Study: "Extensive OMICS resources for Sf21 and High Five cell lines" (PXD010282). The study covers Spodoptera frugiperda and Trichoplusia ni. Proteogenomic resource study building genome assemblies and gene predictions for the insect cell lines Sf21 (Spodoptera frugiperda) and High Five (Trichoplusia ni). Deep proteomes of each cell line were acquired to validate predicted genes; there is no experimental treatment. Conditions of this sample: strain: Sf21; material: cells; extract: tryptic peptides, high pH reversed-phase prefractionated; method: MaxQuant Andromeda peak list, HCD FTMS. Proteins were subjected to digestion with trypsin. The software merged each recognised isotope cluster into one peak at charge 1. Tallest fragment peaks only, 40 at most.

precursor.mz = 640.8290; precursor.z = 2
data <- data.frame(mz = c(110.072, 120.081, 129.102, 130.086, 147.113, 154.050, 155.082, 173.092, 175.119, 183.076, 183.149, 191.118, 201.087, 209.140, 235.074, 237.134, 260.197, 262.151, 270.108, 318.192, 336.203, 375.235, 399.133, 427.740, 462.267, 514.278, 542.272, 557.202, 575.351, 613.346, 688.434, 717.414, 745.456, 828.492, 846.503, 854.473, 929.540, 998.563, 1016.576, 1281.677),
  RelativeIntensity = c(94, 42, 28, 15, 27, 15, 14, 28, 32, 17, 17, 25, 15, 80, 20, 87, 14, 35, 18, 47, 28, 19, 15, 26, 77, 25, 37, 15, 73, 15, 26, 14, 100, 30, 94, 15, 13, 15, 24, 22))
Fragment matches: 175.119 y1+ +R; 262.151 y2+ +S; 375.235 y3+ +I; 462.267 y4+ +S; 575.351 y5+ +L; 688.434 y6+ +L; 745.456 y7+ +G; 846.503 y8+ +T; 201.087 b2+ +EA; 828.492 y8-H2O+; 929.540 y9-CH4SO+; 1016.576 y10-CH4SO+; 183.076 b2-H2O+; 270.108 b3-H2O+; 173.092 a2+; 235.074 int(SM[+15.9949])
ID: EASM[+15.9949]TGLLSISR, 0.99
Modified residues: oxidation on M4; Precursor mass error: -0.6 ppm; Share of listed intensity explained: 46%; Cleavages seen: 9 of 11; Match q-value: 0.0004; Measured neutral mass: 1279.643 Da; Residues whose order the peaks leave open: E1-A2, S3-M4